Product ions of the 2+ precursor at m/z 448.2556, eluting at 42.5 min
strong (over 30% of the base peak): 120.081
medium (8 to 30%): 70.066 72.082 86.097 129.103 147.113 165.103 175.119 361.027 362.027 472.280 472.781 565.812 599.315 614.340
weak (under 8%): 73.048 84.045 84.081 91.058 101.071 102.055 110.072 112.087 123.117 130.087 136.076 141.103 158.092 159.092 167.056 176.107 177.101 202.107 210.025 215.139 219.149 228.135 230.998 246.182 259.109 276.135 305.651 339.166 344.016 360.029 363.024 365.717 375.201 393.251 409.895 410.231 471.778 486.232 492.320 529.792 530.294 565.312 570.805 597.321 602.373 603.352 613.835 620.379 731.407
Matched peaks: {"y1+": 147.113, "y2+": 246.182, "y3+": 393.251, "y4+": 492.320, "y5+": 620.379, "b2+": 276.135, "y1-H2O+": 129.103, "y1-NH3+": 130.087, "y5-NH3+": 603.352, "y6-NH3+": 731.407, "b2-NH3+": 259.109, "b4-NH3+": 486.232, "int QVF": 375.201, "immonium V": 72.082, "immonium Q-NH3": 84.045, "immonium K-NH3": 84.081, "immonium Q": 101.071, "immonium F": 120.081}
Shortlist:
- FQQVFVK	0.99
Chemical formula: C44H66N10O10
Theoretical neutral mass: 894.4963 Da
Error: +0.3 ppm
Cleavages seen: 5 of 6
Protein: ATPase (Esi_0017_0095, D7FMK6)
Order not shown by the fragments: F1-Q2

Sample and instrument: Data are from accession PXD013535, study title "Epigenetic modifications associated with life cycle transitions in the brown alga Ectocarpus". Sample origin: Ectocarpus siliculosus. Recorded for this sample: strain: Ec32; material: histones from isolated nuclei; extract: acid-extracted histones, SDS-PAGE gel band, protease digest. Digested with trypsin. Run on Q Exactive HF-X, fragmented with HCD.